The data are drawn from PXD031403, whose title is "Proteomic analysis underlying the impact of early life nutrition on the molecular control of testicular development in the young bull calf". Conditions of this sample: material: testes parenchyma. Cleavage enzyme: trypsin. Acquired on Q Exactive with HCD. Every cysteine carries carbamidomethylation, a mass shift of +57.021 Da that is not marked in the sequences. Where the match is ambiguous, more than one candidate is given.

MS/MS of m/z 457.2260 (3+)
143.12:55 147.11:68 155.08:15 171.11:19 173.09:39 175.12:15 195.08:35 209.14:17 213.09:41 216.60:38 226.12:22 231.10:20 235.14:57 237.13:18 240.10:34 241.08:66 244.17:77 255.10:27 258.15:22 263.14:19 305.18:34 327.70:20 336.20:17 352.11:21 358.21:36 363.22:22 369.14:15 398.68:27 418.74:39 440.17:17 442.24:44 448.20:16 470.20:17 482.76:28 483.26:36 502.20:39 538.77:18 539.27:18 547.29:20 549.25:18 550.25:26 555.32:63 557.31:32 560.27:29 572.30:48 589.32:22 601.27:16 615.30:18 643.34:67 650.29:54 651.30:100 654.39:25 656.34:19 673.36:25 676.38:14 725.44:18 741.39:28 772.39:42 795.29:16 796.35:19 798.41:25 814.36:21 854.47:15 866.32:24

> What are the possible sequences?
EEEQEAVLHGTK
Match confidence: confident
Also possible: none

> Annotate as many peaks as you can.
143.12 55 unknown
147.11 68 y(1)+
155.08 15 unknown
171.11 19 unknown
173.09 39 unknown
175.12 15 unknown
195.08 35 unknown
209.14 17 unknown
213.09 41 unknown
216.60 38 unknown
226.12 22 unknown
231.10 20 a(2)+
235.14 57 unknown
237.13 18 unknown
240.10 34 unknown
241.08 66 b(2)-H2O+
244.17 77 unknown
255.10 27 unknown
258.15 22 unknown
263.14 19 unknown
305.18 34 y(3)+
327.70 20 y(6)++
336.20 17 unknown
352.11 21 unknown
358.21 36 unknown
363.22 22 y(7)++
369.14 15 unknown
398.68 27 unknown
418.74 39 y(8)-H2O++
440.17 17 unknown
442.24 44 y(4)+
448.20 16 unknown
470.20 17 unknown
482.76 28 y(9)-H2O++
483.26 36 y(9)-NH3++
502.20 39 unknown
538.77 18 unknown
539.27 18 unknown
547.29 20 y(10)-H2O++
549.25 18 unknown
550.25 26 unknown
555.32 63 y(5)+
557.31 32 unknown
560.27 29 unknown
572.30 48 unknown
589.32 22 unknown
601.27 16 unknown
615.30 18 unknown
643.34 67 unknown
650.29 54 unknown
651.30 100 unknown
654.39 25 y(6)+
656.34 19 unknown
673.36 25 unknown
676.38 14 unknown
725.44 18 y(7)+
741.39 28 unknown
772.39 42 unknown
795.29 16 unknown
796.35 19 unknown
798.41 25 unknown
814.36 21 unknown
854.47 15 y(8)+
866.32 24 unknown